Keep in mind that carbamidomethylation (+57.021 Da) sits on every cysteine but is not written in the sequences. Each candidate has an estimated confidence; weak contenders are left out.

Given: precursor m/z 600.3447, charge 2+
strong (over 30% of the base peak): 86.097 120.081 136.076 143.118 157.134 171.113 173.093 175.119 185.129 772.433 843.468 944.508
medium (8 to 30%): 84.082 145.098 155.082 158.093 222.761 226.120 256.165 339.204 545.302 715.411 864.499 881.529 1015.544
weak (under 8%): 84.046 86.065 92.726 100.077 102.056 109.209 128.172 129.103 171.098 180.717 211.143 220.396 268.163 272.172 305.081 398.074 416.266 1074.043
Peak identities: 84.046 E-H2O immonium | 86.097 L/I immonium | 102.056 E immonium | 143.118 internal GI-CO | 145.098 internal AT-CO | 155.082 internal AT-H2O | 157.134 a2 | 158.093 y1-NH3 | 171.113 internal GI | 173.093 internal AT | 175.119 y1 | 185.129 b2 | 256.165 b3 | 339.204 b4-H2O | 416.266 y4 | 545.302 y5 | 715.411 y7 | 772.433 y8 | 843.468 y9 | 944.508 y10 | 1015.544 y11
Best match: ALATAGGIEAVAR
Probability correct: 90%
Error: +6.5 ppm; Matched intensity: 74%; Backbone bonds with an ion: 8 of 12; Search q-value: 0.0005; Protein: Band 7 domain-containing protein (SMACR_03353, A0A8S8ZJN3); Protein's organism: Sordaria macrospora; Neutral mass: 1198.675 Da

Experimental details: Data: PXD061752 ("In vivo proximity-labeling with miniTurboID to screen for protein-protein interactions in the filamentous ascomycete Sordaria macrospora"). organism=Sordaria macrospora. Recorded for this sample: material: mycelium, biotin affinity-enriched proteins; medium: Biomalt maize medium. The proteins were cleaved with trypsin. These spectra were measured on Q Exactive HF. The software merged each recognised isotope cluster into one peak at charge 1.